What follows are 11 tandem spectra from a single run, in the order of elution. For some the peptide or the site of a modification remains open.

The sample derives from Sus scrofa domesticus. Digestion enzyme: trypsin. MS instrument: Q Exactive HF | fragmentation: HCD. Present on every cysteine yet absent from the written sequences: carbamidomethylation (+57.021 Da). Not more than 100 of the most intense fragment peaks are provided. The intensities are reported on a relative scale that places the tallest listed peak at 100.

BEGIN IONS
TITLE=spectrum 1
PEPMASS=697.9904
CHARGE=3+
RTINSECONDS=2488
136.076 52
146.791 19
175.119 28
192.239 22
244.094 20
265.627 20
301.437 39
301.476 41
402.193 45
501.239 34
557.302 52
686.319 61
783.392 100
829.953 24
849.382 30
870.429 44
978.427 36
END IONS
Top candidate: RAASDGQYENQSPEPTSPR via the M+2 peak (90%)
Modifications: none | Calculated mass: 2088.9461 Da | Explained intensity: 68% | Measured neutral mass: 2090.949 Da (M+2 peak) | Residues whose order the peaks leave open: R1-D5, G6-Q7, N10-Q11, P13-E14, P15-P18
Fragment annotation: y7 783.39; b7 686.32; y5 557.30; imm Y 136.08; y8 870.43; b9 978.43; b5 501.24; b8 849.38; y1 175.12; internal EN 244.09

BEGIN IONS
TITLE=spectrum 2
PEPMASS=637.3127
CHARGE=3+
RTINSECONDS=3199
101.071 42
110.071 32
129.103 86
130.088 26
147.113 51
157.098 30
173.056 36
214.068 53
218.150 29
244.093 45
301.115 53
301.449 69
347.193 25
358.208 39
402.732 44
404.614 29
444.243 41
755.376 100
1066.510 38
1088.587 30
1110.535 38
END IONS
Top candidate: DGAGVAATRPPAPSGCPEAK via the M+1 peak (90%)
Modifications: only the fixed ones | Calculated mass: 1907.9160 Da | Explained intensity: 60% | Measured neutral mass: 1908.916 Da (M+1 peak) | Residues whose order the peaks leave open: D1-G2, A6-R9, P10-C16
Fragment annotation: y15^2+ 755.38; y1-H2O 129.10; b4 301.12; y1 147.11; b3 244.09; y4 444.24; y11 1110.54; b2 173.06; internal GV 157.10; y2 218.15; y1-NH3 130.09; y3 347.19

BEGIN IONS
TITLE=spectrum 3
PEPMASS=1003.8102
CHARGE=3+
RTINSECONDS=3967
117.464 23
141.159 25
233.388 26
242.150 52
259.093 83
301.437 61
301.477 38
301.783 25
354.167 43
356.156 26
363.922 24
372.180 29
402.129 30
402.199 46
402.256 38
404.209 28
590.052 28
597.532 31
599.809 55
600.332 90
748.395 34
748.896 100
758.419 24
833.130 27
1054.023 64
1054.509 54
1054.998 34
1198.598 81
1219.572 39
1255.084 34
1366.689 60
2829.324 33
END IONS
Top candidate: EELQAN(deam)GSAPAADKEEPAPAGSGAASPVGAEK via the M+2 peak (85%)
Modifications: deamidation on N6 | Calculated mass: 3006.4054 Da | Explained intensity: 44% | Measured neutral mass: 3008.409 Da (M+2 peak) | Residues whose order the peaks leave open: Q4-A9, P10-E16, P17-A18, P19-A24, A25-S26, P27-V28, G29-K32
Fragment annotation: y6 600.33; b2 259.09; y14 1198.60; y23^2+ 1054.02; y16 1366.69; y14^2+ 599.81; internal LQ 242.15; b3-H2O 354.17; b3 372.18; y4 404.21; y8 758.42

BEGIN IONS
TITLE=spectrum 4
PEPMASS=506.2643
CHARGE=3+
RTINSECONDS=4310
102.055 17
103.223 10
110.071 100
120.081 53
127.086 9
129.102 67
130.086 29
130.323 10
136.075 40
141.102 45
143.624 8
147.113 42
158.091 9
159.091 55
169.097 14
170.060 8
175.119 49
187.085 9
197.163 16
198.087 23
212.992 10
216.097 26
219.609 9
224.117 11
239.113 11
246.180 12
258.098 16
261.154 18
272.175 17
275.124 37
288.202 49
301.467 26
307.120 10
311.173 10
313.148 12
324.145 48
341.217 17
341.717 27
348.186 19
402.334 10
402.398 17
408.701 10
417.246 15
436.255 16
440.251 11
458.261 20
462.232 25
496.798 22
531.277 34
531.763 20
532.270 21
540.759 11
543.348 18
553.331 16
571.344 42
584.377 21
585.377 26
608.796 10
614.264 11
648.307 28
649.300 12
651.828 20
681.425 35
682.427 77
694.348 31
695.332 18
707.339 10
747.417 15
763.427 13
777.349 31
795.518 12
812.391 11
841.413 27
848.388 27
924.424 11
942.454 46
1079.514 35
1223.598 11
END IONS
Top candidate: KSELLPAEWNSNK via the M+1 peak (99%)
Modifications: none | Calculated mass: 1514.7729 Da | Explained intensity: 27% | Measured neutral mass: 1515.771 Da (M+1 peak) | Residues whose order the peaks leave open: S2-L4
Fragment annotation: y1-H2O 129.10; imm W 159.09; y1 147.11; b5 571.34; y6 777.35; y12^2+ 694.35; y1-NH3 130.09; y5 648.31; y7 848.39; y4 462.23; b4 458.26; y3 348.19; y2 261.15; a5 543.35; imm E 102.06; b5-H2O 553.33; b4-H2O 440.25

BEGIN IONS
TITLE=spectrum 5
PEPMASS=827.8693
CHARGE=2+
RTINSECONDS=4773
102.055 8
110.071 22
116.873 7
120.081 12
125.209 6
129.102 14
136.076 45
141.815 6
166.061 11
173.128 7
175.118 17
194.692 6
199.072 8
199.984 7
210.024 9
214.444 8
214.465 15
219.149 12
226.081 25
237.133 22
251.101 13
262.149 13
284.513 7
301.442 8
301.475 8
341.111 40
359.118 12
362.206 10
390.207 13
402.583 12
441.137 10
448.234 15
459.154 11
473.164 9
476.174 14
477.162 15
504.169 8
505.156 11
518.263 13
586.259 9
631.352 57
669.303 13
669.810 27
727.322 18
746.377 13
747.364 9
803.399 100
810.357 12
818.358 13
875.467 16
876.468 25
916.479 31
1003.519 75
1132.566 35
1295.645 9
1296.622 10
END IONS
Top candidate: ENDYESIGDLQQSR via the M+1 peak (99%)
Modifications: none | Calculated mass: 1652.7278 Da | Explained intensity: 54% | Measured neutral mass: 1653.724 Da (M+1 peak) | Residues whose order the peaks leave open: E1-D3
Fragment annotation: y7 803.40; y9 1003.52; y5 631.35; imm Y 136.08; b3-H2O 341.11; y10 1132.57; y8 916.48; b2-H2O 226.08; y1 175.12; prec-H2O^2+ 818.36; y6 746.38; y2 262.15; y4 518.26; y3 390.21; b3 359.12; b4-NH3 505.16; b4-H2O 504.17; a1 102.06

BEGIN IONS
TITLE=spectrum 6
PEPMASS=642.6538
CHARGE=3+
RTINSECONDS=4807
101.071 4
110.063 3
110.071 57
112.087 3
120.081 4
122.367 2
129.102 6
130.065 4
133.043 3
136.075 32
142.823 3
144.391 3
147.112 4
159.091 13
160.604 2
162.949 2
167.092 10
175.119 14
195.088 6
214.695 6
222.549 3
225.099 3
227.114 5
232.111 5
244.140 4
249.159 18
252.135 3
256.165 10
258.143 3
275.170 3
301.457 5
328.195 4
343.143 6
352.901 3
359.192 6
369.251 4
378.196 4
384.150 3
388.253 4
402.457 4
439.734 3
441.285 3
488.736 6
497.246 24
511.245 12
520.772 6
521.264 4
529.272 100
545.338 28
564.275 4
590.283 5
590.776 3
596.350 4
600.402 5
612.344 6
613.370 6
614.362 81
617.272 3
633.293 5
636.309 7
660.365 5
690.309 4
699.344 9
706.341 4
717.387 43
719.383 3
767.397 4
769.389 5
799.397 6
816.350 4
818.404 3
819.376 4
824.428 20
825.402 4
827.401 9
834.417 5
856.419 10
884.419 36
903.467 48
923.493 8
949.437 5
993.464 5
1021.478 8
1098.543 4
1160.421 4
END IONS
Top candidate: DRELGAGQGHWGDSLGLR via the M+2 peak (90%)
Modifications: none | Calculated mass: 1922.9347 Da | Explained intensity: 40% | Measured neutral mass: 1924.940 Da (M+2 peak) | Residues whose order the peaks leave open: D1-G7, S14-L17
Fragment annotation: imm H 110.07; y8 903.47; y7 717.39; b9 884.42; y5 545.34; y1 175.12; imm W 159.09; b10^2+ 511.25; b8 827.40; b7 699.34; b10 1021.48; prec-NH3^3+ 636.31; y7^2+ 359.19; y9^2+ 520.77; y12-NH3^2+ 633.29; y6 660.37; b13^2+ 690.31; a2 244.14; imm Q 101.07; y3-NH3 328.20; b3-NH3 384.15; y4-NH3 441.29; y16-NH3^2+ 818.40; internal SLG 258.14; imm R-NH3 112.09

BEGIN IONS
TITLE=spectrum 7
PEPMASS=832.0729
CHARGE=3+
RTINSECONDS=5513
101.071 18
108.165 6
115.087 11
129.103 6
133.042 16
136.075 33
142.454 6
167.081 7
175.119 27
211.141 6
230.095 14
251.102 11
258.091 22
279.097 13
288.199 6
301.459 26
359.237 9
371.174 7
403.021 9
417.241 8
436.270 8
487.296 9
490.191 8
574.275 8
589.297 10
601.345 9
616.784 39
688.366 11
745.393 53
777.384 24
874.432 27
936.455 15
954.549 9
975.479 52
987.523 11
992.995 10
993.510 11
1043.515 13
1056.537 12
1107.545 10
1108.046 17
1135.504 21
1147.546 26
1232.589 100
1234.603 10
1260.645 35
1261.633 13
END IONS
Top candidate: YDQTIRPICLPCTEGSNQALR via the M+2 peak (99%)
Modifications: only the fixed ones | Calculated mass: 2491.1948 Da | Explained intensity: 82% | Measured neutral mass: 2493.197 Da (M+2 peak) | Residues whose order the peaks leave open: Y1-D2, T13-E14
Fragment annotation: y11 1232.59; y7 745.39; y9 975.48; y11^2+ 616.78; b10 1260.65; imm Y 136.08; b7 874.43; y1 175.12; b9 1147.55; b6 777.38; internal PC 258.09; y10 1135.50; imm Q 101.07; y19^2+ isotope 1108.05; imm C(cam) 133.04; y16^2+ 936.46; internal PC-CO 230.10; b2 279.10; y18^2+ 1043.52; y6 688.37; b8 987.52; a2 251.10; y19^2+ 1107.55; y17^2+ 993.00; y5 601.35; y4 487.30; y3 359.24; b9^2+ 574.28; b4-H2O 490.19; internal PIC 371.17; y2 288.20; internal PI 211.14

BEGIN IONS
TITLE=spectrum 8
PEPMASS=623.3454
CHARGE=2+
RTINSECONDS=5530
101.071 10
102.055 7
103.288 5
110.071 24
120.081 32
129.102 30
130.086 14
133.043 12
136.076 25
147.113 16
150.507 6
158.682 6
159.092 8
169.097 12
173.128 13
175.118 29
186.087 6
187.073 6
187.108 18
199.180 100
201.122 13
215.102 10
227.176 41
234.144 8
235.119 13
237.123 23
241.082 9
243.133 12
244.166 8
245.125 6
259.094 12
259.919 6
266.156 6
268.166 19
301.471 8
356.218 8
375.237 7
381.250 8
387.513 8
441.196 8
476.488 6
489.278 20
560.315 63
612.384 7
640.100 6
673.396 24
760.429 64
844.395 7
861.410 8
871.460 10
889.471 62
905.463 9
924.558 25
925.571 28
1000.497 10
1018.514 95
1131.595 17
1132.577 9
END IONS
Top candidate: LLEESIANLSR via the M+1 peak (99%)
Modifications: none | Calculated mass: 1243.6772 Da | Explained intensity: 58% | Measured neutral mass: 1244.676 Da (M+1 peak) | Residues whose order the peaks leave open: L9-S10
Fragment annotation: a2 199.18; y9 1018.51; y7 760.43; y5 560.32; y8 889.47; b2 227.18; y1 175.12; y6 673.40; y4 489.28; y10 1131.60; internal SI-CO 173.13; internal SI 201.12; internal EE 259.09; internal LE 243.13; y9-H2O 1000.50; y8-H2O 871.46; internal EE-H2O 241.08; b3 356.22; y3 375.24; imm E 102.06; y2-NH3 245.13; internal AN 186.09

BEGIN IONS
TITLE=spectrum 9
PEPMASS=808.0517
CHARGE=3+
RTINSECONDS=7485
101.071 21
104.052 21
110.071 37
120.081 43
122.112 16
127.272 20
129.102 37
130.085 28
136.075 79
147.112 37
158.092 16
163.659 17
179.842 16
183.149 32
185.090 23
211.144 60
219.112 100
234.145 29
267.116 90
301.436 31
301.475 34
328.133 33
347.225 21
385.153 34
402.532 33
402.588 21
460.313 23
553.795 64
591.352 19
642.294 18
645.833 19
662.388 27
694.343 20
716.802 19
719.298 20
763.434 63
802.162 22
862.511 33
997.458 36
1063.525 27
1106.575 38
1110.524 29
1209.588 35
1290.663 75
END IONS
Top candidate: YMEEERNFTTEQVTAMLLSK via the M+2 peak (80%) or YMEEERN(deam)FTTEQVTAMLLSK via the M+1 peak (5%)
Measured neutral mass: 2421.133 Da (M+2 peak)
Fragment annotation, assuming the first: a2 267.12; imm Y 136.08; y7 763.43; imm F 120.08; y1-H2O 129.10; y1 147.11; y8 862.51; y2 234.15; y1-NH3 130.09; y6 662.39; y18^2+ 1063.53; y4 460.31; imm Q 101.07; imm M 104.05; y3 347.23; y5 591.35

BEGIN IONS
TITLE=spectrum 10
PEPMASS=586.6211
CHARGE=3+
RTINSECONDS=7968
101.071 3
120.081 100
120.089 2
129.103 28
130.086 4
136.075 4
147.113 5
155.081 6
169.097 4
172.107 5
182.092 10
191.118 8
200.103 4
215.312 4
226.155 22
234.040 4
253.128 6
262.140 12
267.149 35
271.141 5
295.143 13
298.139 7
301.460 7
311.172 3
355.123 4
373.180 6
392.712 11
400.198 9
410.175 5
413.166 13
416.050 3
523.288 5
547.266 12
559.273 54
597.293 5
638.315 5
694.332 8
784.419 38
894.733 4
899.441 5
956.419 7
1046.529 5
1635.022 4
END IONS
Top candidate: QAAFFFFDPKPAEDK (99%)
Modifications: none | Calculated mass: 1756.8461 Da | Explained intensity: 88% | Measured neutral mass: 1756.841 Da | Residues whose order the peaks leave open: Q1-A2, P9-K10, P11-E13
Fragment annotation: imm F 120.08; y5 559.27; y7 784.42; internal FF-CO 267.15; y1-H2O 129.10; internal PK 226.16; internal PAED 413.17; internal FF 295.14; y2 262.14; b5-H2O 547.27; y7^2+ 392.71; b2-H2O 182.09; b4-H2O 400.20; b6-H2O 694.33; internal PAE 298.14; b8-H2O 956.42; b3-H2O 253.13; internal PKPAE 523.29; internal PKPAED 638.32; a2 172.11; y1 147.11; y10^2+ 597.29; b3 271.14; internal FFD 410.18; y9 1046.53; y8 899.44; b2 200.10; y1-NH3 130.09; internal PA 169.10; a1 101.07

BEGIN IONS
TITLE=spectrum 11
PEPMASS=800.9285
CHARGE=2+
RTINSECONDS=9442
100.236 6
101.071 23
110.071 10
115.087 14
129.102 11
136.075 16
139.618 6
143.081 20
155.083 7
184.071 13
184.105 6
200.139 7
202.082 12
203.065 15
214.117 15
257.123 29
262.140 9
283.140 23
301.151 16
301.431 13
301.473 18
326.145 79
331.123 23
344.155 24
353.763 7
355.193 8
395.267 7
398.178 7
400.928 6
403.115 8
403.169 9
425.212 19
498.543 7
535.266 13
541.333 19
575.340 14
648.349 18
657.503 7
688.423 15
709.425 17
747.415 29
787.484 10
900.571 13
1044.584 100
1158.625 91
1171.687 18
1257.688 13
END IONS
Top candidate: (carb)-VNSVNPTVVLTAMGR (90%)
Modifications: carbamylation on the N-terminus | Calculated mass: 1599.8403 Da | Explained intensity: 61% | Measured neutral mass: 1599.842 Da | Residues whose order the peaks leave open: P6-V8, T11-R15
Fragment annotation: y10 1044.58; y11 1158.63; b3-H2O 326.15; y7 747.42; b2 257.12; b3 344.16; internal NSV-H2O 283.14; b1 143.08; b4-H2O 425.21; y6 648.35; internal NSV 301.15; internal VN 214.12; a1 115.09; y5 535.27; internal NS-H2O 184.07; y12 1257.69; internal NS 202.08